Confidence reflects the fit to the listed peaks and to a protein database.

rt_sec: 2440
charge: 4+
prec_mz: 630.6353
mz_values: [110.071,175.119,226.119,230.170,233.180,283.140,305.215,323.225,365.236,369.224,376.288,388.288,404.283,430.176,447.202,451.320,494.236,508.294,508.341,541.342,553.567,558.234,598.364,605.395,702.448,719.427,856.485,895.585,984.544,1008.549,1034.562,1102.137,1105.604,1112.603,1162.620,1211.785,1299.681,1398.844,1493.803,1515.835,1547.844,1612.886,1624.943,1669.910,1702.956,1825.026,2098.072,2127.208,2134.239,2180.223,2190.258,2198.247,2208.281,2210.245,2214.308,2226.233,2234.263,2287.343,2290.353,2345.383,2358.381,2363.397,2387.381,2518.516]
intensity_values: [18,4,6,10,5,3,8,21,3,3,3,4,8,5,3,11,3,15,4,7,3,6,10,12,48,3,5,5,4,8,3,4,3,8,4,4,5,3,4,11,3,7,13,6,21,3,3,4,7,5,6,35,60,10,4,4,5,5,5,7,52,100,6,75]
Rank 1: (tmtpro)-GTK(tmtpro)PEGETEVK(tmtpro)K(tmtpro)
Estimated probability: 90%
Other contenders: none in contention
Modifications: a TMTpro tag on the N-terminus, a TMTpro tag on K3, a TMTpro tag on K11 and a TMTpro tag on K12 | Matched intensity: 5% | Bond coverage: 3 of 11 | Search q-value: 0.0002 | From protein: Spermatid perinuclear RNA-binding protein (Strbp, Q9JKU6) | Residues: 55-66 | Taxon: Rattus norvegicus | Precursor neutral mass: 2518.512 Da | Order not shown by the fragments: G1-K3, P4-E5, G6-K11
Fragment annotation: cleaved tag (305.215), y1 (451.320), b3 (895.585), y7 (1398.844), y9 (1624.943)

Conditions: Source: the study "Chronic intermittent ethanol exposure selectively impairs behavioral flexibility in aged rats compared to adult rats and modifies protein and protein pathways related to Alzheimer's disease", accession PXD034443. Organism of origin: Rattus norvegicus. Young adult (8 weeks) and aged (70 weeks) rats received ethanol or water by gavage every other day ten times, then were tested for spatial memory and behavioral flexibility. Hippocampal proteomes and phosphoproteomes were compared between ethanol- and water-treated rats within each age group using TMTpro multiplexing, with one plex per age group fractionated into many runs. Sample details: material: hippocampus; time: young adult (8 weeks old at start); tmt mix: ethanol gavage and water gavage rats; fraction: 6. The protease used was trypsin. Data acquired on Q Exactive HF.